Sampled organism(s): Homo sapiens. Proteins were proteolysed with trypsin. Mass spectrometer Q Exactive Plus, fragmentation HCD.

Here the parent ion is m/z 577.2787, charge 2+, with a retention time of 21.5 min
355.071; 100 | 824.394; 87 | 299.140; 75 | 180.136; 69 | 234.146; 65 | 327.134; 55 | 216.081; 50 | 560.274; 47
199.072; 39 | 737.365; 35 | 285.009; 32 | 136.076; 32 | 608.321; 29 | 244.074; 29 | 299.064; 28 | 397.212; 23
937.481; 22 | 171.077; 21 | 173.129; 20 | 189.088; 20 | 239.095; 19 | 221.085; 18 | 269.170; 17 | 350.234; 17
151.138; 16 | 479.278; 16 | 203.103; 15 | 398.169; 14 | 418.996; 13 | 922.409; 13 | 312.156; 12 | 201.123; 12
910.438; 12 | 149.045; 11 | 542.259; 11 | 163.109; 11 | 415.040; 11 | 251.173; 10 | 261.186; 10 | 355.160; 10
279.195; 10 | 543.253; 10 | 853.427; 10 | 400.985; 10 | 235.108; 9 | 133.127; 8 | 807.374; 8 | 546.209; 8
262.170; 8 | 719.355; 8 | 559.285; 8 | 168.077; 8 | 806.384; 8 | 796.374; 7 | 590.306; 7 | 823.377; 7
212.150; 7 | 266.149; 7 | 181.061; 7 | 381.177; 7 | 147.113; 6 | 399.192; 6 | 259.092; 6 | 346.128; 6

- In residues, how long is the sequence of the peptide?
  10 residues.

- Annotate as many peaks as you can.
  [(824.39, "y7"), (199.07, "b2-H2O"), (737.37, "y6"), (608.32, "y5"), (937.48, "y8"), (189.09, "a2"), (350.23, "y3"), (151.14, "y1"), (479.28, "y4"), (312.16, "b3-H2O"), (261.19, "y2-H2O"), (279.20, "y2"), (133.13, "y1-H2O"), (807.37, "y7-NH3"), (262.17, "y2-NH3"), (719.36, "y6-H2O"), (806.38, "y7-H2O"), (590.31, "y5-H2O"), (399.19, "b4-H2O"), (346.13, "int(SEE)")]

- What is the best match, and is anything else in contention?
  ESLSEEEAQK(+4) (99%)

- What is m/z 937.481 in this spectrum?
  Ion y8 is the peak at m/z 937.481: the last 8 residues (LSEEEAQK), charge 1+.

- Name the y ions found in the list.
  y1, y2, y3, y4, y5, y6, y7 and y8.

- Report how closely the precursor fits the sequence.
  By calculation the m/z is 577.2797, which means an error of -1.7 ppm.

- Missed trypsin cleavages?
  There are none.